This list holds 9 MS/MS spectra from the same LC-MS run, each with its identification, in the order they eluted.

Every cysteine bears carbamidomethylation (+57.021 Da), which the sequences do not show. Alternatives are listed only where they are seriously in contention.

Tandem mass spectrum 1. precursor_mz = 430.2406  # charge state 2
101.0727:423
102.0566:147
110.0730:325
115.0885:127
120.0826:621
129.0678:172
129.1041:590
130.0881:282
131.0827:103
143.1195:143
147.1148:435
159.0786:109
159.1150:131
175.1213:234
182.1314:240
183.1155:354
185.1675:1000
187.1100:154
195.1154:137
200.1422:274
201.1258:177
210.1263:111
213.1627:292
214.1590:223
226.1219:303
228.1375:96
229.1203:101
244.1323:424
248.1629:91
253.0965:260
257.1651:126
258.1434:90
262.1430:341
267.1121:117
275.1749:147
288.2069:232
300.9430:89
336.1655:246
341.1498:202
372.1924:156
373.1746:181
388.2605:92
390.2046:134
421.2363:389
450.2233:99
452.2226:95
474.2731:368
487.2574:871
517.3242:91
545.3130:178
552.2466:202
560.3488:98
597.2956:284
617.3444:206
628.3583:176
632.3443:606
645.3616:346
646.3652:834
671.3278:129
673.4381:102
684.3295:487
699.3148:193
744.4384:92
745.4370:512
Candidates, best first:
1. QVSAGELR (99%)
Molecular formula: C35H62N12O13
Monoisotopic mass: 858.4559 Da
Stretches of unproven order: Q1-V2, G5-E6
Fragment matches: 101.0727 a1 | 102.0566 immonium E | 175.1213 y1 | 200.1422 a2 | 210.1263 b2-H2O | 228.1375 b2 | 288.2069 y2 | 421.2363 prec-H2O++ | 474.2731 y4 | 545.3130 y5 | 632.3443 y6

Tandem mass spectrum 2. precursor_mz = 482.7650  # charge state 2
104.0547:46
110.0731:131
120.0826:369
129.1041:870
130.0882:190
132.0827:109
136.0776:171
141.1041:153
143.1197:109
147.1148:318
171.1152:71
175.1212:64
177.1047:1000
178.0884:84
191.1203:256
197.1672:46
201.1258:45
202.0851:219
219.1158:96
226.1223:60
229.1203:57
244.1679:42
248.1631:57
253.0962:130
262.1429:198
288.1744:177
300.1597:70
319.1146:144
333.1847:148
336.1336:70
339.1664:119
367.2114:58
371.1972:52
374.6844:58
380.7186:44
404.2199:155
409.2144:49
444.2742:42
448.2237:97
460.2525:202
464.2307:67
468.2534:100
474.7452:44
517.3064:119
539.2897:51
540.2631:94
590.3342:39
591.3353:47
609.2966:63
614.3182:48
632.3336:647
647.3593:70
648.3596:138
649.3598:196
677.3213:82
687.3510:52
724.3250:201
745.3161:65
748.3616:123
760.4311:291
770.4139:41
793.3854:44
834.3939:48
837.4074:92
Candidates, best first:
1. KINAEFDK (90%)
Molecular formula: C43H69N11O14
Monoisotopic mass: 963.5025 Da
Organism: Carnobacterium divergens
Stretches of unproven order: K1-N3, A4-E5
Fragment matches: 120.0826 immonium F | 130.0882 y1-NH3 | 147.1148 y1 | 262.1429 y2 | 409.2144 y3 | 539.2897 b5-NH3 | 609.2966 y5

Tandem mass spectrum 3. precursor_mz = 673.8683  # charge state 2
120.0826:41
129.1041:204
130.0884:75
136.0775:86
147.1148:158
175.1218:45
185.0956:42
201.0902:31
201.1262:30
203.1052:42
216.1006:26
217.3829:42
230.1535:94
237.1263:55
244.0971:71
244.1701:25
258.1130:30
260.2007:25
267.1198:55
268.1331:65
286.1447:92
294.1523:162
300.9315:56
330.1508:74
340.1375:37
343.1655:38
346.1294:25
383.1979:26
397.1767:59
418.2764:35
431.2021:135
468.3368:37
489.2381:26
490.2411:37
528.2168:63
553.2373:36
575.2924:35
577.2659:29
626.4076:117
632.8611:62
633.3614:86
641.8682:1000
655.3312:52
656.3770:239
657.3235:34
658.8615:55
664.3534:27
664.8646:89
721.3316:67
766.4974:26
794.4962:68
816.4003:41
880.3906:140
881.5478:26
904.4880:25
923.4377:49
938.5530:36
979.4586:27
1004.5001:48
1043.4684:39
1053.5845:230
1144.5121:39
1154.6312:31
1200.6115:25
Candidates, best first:
1. RVVISAPASGDM(ox)K (99%)
Molecular formula: C56H99N17O19S
Monoisotopic mass: 1345.7024 Da
Organism: Carnobacterium divergens
Stretches of unproven order: R1-I4, S5-A6, P7-A8, S9-G10
Fragment matches: 129.1041 y1-H2O | 130.0884 y1-NH3 | 147.1148 y1 | 216.1006 internal ASG | 230.1535 y2-CH4SO | 294.1523 y2 | 431.2021 y9-H2O++ | 468.3368 b4 | 489.2381 y5-CH4SO | 553.2373 y5 | 626.4076 b6 | 641.8682 prec-CH4SO++ | 664.8646 prec-H2O++ | 721.3316 y7 | 794.4962 b8 | 938.5530 b10 | 1053.5845 b11 | 1200.6115 b12

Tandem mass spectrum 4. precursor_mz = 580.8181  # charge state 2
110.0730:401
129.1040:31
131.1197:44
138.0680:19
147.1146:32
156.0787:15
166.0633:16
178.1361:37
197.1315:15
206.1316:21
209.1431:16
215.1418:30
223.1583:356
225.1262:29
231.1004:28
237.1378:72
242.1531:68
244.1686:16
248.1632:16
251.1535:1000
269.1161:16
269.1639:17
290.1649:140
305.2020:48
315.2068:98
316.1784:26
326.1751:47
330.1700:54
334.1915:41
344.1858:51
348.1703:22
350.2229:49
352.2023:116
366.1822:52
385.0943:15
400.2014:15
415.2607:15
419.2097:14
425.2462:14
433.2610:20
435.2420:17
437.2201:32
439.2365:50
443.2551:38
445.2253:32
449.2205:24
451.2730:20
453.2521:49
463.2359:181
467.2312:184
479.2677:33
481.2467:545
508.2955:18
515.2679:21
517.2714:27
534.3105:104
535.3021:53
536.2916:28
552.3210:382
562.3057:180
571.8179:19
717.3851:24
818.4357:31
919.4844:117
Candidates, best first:
1. IQTTSLSDPAK (90%)
Molecular formula: C49H85N13O19
Monoisotopic mass: 1159.6085 Da
Organism: Carnobacterium divergens
Stretches of unproven order: I1-Q2, S5-L6, S7-D8, P9-A10
Fragment matches: 129.1040 y1-H2O | 147.1146 y1 | 225.1262 b2-NH3 | 242.1531 b2 | 315.2068 y3 | 326.1751 b3-NH3 | 515.2679 y10-H2O++ | 517.2714 y5 | 571.8179 prec-H2O++ | 717.3851 y7 | 818.4357 y8 | 919.4844 y9

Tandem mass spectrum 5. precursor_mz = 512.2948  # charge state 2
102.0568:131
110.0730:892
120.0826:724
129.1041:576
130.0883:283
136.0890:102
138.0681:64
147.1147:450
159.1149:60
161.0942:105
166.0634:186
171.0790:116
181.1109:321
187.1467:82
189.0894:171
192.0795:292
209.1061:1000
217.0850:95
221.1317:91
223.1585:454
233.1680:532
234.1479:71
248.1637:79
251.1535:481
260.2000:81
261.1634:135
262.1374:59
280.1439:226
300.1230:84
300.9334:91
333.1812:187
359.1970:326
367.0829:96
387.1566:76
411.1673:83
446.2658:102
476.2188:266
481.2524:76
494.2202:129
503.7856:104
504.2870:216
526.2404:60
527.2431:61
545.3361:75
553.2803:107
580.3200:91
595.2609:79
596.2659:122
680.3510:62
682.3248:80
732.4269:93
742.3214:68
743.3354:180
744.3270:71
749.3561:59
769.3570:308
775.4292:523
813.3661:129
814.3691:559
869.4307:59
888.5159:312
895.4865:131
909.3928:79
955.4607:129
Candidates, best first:
1. KYEELLTK (90%)
Molecular formula: C47H78N10O15
Monoisotopic mass: 1022.5648 Da
Stretches of unproven order: E3-L6
Fragment matches: 130.0883 y1-NH3 | 147.1147 y1 | 248.1637 y2 | 503.7856 prec-NH3++ | 732.4269 y6 | 895.4865 y7

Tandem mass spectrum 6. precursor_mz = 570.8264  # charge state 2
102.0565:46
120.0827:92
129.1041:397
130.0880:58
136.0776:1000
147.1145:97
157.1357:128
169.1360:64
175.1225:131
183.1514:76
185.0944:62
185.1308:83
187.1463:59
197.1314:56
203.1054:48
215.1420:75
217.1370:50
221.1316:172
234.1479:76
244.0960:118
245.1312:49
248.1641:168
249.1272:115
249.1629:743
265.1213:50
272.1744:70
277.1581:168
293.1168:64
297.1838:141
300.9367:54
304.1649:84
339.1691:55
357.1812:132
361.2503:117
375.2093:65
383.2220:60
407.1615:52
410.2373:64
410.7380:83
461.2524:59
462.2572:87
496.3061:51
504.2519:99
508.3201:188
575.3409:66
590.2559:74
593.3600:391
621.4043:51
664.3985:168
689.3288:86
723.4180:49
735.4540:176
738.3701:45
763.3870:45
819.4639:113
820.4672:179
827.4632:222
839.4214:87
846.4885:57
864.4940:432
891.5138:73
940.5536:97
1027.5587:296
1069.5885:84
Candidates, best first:
1. IYENIFITK (99%)
Molecular formula: C55H85N11O15
Monoisotopic mass: 1139.6227 Da
Stretches of unproven order: none
Fragment matches: 102.0565 immonium E | 120.0827 immonium F | 129.1041 y1-H2O | 130.0880 y1-NH3 | 136.0776 immonium Y | 147.1145 y1 | 187.1463 internal IT-CO | 197.1314 internal IT-H2O | 215.1420 internal IT | 244.0960 internal EN | 248.1641 y2 | 249.1629 a2 | 265.1213 internal YE-CO | 277.1581 b2 | 293.1168 internal YE | 339.1691 internal ENI-H2O | 357.1812 internal ENI | 361.2503 y3 | 375.2093 internal NIF | 407.1615 internal YEN | 504.2519 internal ENIF | 508.3201 y4 | 621.4043 y5 | 735.4540 y6 | 846.4885 y7-H2O | 864.4940 y7 | 1027.5587 y8

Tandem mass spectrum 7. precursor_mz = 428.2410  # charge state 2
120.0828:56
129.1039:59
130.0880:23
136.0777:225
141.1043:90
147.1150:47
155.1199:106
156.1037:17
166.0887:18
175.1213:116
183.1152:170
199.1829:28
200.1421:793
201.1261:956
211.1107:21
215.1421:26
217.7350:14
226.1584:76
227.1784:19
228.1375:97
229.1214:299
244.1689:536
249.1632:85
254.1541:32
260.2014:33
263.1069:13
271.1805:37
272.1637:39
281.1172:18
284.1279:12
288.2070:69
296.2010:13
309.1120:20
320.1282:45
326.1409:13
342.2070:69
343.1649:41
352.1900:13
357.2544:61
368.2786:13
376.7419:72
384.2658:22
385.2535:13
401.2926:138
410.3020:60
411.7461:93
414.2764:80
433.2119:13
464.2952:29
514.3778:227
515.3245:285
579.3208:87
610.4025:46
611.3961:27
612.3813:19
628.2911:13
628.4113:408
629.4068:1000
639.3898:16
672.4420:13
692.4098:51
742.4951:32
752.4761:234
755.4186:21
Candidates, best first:
1. YLDGFLK (90%)
Molecular formula: C42H62N8O11
Monoisotopic mass: 854.4538 Da
Stretches of unproven order: G4-F5
Fragment matches: 120.0828 immonium F | 129.1039 y1-H2O | 130.0880 y1-NH3 | 136.0777 immonium Y | 147.1150 y1 | 249.1632 a2 | 260.2014 y2 | 464.2952 y4 | 579.3208 y5 | 692.4098 y6

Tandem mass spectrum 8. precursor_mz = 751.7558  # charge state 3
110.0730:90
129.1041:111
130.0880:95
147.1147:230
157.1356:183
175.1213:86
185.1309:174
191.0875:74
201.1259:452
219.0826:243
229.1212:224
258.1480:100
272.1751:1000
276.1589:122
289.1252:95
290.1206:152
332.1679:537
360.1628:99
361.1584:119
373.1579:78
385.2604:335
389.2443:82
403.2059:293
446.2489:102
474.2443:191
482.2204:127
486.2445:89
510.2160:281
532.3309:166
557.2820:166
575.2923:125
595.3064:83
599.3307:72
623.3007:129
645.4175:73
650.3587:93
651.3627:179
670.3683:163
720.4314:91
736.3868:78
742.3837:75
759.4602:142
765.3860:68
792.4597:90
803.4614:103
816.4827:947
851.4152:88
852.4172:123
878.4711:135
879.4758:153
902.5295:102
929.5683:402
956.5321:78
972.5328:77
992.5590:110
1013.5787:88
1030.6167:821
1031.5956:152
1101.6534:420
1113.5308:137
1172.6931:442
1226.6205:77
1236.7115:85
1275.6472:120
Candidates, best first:
1. DIIEAQPLHPENLLEVPLGR (90%)
Molecular formula: C101H165N27O31
Monoisotopic mass: 2252.2165 Da
Stretches of unproven order: D1-I2, E4-Q6, P7-H9, P10-G19
Fragment matches: 110.0730 immonium H | 175.1213 y1 | 201.1259 a2 | 229.1212 b2 | 792.4597 y14++ | 956.5321 y17++ | 1226.6205 b11-NH3 | 1236.7115 y11
Probable co-eluting peptide: AIM(ox)AATLGNLFIPR (2+), giving 185.1309 b2 | 272.1751 y2 | 332.1679 b3 | 385.2604 y3 | 403.2059 b4 | 474.2443 b5 | 532.3309 y4 | 575.2923 b6 | 645.4175 y5 | 759.4602 y6 | 816.4827 y7 | 929.5683 y8 | 972.5328 b10 | 1030.6167 y9 | 1101.6534 y10 | 1172.6931 y11

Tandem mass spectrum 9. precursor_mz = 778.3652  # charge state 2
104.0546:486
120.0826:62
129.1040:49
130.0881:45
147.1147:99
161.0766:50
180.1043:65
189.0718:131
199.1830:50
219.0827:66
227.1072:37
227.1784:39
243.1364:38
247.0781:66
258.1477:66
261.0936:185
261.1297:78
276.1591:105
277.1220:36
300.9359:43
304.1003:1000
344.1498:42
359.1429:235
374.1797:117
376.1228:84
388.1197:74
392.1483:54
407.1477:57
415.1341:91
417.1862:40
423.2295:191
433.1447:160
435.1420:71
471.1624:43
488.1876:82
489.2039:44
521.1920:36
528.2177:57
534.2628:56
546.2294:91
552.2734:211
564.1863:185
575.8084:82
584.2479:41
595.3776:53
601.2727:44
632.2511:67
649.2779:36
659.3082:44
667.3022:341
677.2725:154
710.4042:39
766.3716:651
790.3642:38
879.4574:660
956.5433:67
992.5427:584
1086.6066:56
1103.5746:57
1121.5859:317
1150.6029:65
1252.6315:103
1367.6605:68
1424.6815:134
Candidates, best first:
1. MGDMELIVDEFEK (99%)
Molecular formula: C67H106N14O24S2
Monoisotopic mass: 1554.6946 Da
Organism: Carnobacterium divergens
Stretches of unproven order: none
Fragment matches: 104.0546 immonium M | 120.0826 immonium F | 129.1040 y1-H2O | 130.0881 y1-NH3 | 147.1147 y1 | 161.0766 a2 | 189.0718 b2 | 199.1830 internal LI-CO | 219.0827 internal DM-CO | 227.1784 internal LI | 243.1364 internal EL | 247.0781 internal DM | 258.1477 y2-H2O | 261.0936 internal ME | 276.1591 y2 | 277.1220 internal EF | 304.1003 b3 | 344.1498 internal VDE | 374.1797 internal MEL | 376.1228 internal DME | 392.1483 internal DEF | 407.1477 a4 | 423.2295 y3 | 433.1447 internal GDME | 435.1420 b4 | 521.1920 internal DEFE | 534.2628 y4-H2O | 552.2734 y4 | 564.1863 b5 | 649.2779 a6 | 667.3022 y5 | 677.2725 b6 | 766.3716 y6 | 790.3642 b7 | 879.4574 y7 | 992.5427 y8 | 1103.5746 y9-H2O | 1121.5859 y9 | 1252.6315 y10 | 1367.6605 y11 | 1424.6815 y12

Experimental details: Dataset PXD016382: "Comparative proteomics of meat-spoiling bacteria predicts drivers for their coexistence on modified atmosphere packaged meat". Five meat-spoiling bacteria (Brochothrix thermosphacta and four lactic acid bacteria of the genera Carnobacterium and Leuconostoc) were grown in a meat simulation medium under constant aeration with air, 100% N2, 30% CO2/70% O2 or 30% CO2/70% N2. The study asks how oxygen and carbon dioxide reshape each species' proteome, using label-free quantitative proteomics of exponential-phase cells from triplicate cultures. Digestion was done with trypsin. MS instrument: Q Exactive HF-X | fragmentation: HCD.